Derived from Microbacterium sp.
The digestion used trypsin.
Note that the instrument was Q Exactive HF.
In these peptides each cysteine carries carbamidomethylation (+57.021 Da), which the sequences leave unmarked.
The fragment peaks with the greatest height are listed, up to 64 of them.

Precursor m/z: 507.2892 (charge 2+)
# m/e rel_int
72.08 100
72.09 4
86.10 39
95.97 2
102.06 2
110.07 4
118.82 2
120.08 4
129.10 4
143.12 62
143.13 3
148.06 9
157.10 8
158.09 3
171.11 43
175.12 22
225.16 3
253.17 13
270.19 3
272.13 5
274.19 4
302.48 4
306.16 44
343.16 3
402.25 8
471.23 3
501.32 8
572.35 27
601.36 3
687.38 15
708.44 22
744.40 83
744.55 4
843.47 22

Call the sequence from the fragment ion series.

Precursor at m/z 507.2892 and 2+, hence neutral mass 1012.564 Da.

y series, C-terminal end first, starting from the mass of water plus a proton (19.018):
y1 175.12: +156.10 = R
y2 274.19: +99.07 = V
y3 402.25: +128.06 = Q
y4 501.32: +99.07 = V
y5 572.35: +71.03 = A
y6 687.38: +115.03 = D
y7 744.40: +57.02 = G
y8 843.47: +99.07 = V
MH+ minus the last y ion: 170.10 = a gap that may be A + V, or G + L/I (this step gives no order)

From these steps alone: [170.10 Da]VGDAVQVR.

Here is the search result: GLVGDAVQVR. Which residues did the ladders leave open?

170.10 Da is GL, whose residues add up to 170.106.
Whole peptide: calculated 1012.567 Da, measured 1012.564.

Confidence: 99%
Peak identities: imm V (72.08), imm L/I (86.10), internal VG-CO (129.10), a2 (143.12), internal VG (157.10), y1-NH3 (158.09), b2 (171.11), y1 (175.12), internal VGD (272.13), y2 (274.19), internal VGDA (343.16), y3 (402.25), y4 (501.32), y5 (572.35), y6 (687.38), y7 (744.40), y8 (843.47)